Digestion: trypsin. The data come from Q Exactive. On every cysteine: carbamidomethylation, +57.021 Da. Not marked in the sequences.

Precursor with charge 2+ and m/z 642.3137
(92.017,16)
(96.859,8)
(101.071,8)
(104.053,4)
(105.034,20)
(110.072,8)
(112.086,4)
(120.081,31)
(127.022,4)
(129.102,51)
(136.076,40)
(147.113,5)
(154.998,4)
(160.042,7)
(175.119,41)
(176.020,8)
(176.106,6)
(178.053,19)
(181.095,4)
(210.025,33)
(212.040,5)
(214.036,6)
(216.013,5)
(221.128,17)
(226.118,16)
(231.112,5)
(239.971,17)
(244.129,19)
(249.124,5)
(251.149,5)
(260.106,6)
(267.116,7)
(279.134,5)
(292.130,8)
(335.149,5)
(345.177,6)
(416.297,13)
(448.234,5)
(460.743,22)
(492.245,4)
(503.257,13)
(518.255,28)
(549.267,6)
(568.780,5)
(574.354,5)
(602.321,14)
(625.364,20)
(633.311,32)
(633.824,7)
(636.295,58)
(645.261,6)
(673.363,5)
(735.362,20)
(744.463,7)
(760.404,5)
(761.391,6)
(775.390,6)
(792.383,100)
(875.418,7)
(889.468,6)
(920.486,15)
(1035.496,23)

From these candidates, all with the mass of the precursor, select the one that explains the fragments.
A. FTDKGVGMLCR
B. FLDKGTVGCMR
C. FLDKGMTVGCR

A
How many b and y ions does each candidate match? 14 for A, 2 for B and 3 for C.

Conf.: 0.99
Labelled peaks: imm(M) = 104.05 | imm(R-NH3) = 112.09 | imm(F) = 120.08 | y1 = 175.12 | a2 = 221.13 | b2-H2O = 231.11 | internal DK = 244.13 | b2 = 249.12 | y2 = 335.15 | internal TDK = 345.18 | y3 = 448.23 | y8²⁺ = 460.74 | b4 = 492.25 | y9²⁺ = 518.26 | b5 = 549.27 | y10²⁺ = 568.78 | prec-H2O²⁺ = 633.31 | y5 = 636.30 | y6 = 735.36 | y7 = 792.38 | y8 = 920.49 | y9 = 1035.50
Likely interfering peptide: MQEQQYQLNSAVAEQR, 3+, precursor 641.64. Ions: b2 = 260.11 | y4 = 503.26 | y5 = 602.32 | b5 = 645.26 | y6 = 673.36